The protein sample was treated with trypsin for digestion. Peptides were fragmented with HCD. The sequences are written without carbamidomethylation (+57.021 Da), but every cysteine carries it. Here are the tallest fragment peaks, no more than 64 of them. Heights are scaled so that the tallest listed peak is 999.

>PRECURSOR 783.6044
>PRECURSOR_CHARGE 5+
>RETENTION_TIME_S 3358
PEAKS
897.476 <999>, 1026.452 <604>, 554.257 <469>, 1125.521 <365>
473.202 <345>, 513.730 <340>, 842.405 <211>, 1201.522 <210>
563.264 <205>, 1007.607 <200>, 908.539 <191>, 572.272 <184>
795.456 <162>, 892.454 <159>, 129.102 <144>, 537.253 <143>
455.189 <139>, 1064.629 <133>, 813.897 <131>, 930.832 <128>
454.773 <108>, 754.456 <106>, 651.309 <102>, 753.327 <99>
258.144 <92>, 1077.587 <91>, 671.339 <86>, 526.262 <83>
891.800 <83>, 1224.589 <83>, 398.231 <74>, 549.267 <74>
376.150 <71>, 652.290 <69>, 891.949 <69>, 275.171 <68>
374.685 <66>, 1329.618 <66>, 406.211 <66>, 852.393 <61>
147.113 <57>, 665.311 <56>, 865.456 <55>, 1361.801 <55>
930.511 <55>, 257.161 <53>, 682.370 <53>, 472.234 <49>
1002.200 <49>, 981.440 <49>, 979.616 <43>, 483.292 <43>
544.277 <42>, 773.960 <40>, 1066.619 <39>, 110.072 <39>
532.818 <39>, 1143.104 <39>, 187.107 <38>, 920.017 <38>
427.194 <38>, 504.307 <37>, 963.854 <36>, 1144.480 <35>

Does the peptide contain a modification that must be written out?
No, there is none to report.

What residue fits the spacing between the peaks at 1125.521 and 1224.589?
Measured gap 99.068 versus residue mass 99.068: a match to valine (V).

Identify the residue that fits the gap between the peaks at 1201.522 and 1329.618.
The distance between the peaks is 128.096, which fits the residue mass of lysine (K), 128.095.

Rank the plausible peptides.
STEHVPPYDVVPSMRPIILVGPSLKGYEVTDMMQK, confident, 99%

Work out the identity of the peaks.
y1 = 147.11; y2 = 275.17; y3 = 406.21; y4 = 537.25; y6 = 753.33; y7 = 852.39; y8 = 981.44; y10 = 1201.52; y11 = 1329.62; y11^2 = 665.31; y14^2 = 813.90; y15^2 = 842.41; y16^2 = 891.95; y24^3 = 897.48; b4 = 455.19; b5 = 554.26; b6 = 651.31; b7^2 = 374.69; b9 = 1026.45; b9^2 = 513.73; b10 = 1125.52; b10^2 = 563.26; b11 = 1224.59; y1-H2O = 129.10; y2-H2O = 257.16; y2-NH3 = 258.14; a4 = 427.19; a5 = 526.26; int. PYD = 376.15; int. PSMR = 472.23; int. PPYD = 473.20; int. PSLKG = 483.29; int. PPYDV = 572.27; int. PPYDVV = 671.34; int. PSMRPI = 682.37; imm. H = 110.07

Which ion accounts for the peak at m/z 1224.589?
That's b11 at m/z 1224.589, in other words the first 11 residues (STEHVPPYDVV), charge 1+.

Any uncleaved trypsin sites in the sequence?
Count: 1. Location: after K25.

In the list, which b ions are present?
b4, b5, b6, b7, b9, b10 and b11.